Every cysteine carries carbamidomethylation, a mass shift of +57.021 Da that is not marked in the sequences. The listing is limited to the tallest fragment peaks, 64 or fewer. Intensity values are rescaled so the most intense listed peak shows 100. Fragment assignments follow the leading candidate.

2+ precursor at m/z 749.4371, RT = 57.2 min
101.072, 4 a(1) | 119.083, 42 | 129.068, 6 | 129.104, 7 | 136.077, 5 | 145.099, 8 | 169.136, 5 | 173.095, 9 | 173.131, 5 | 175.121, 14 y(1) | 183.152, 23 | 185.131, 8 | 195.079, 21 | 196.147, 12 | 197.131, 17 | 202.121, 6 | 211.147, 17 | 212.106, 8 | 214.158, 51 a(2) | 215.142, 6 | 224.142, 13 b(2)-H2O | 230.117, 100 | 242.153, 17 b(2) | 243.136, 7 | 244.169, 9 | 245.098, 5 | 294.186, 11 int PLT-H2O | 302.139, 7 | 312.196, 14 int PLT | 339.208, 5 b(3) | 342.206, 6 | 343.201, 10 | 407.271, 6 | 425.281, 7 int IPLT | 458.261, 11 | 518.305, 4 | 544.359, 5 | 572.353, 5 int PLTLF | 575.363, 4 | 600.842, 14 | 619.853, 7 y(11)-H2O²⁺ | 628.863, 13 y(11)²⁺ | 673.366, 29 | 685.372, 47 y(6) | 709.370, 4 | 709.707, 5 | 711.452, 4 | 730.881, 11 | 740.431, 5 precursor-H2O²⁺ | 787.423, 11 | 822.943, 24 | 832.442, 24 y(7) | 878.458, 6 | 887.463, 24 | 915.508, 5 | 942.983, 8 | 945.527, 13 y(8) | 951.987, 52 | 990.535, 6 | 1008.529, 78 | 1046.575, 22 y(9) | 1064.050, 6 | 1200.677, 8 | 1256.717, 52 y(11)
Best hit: QIPLTLFPGQEVR (99%)
Modified residues: none
Precursor mass error: +16.4 ppm
Bonds covered: 7 of 12
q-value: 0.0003
Order not shown by the fragments: Q1-I2, P8-V12

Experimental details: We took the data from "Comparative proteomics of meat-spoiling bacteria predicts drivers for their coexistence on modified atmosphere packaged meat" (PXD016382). The digesting enzyme was trypsin. Instrument = Q Exactive HF-X; fragmentation = HCD.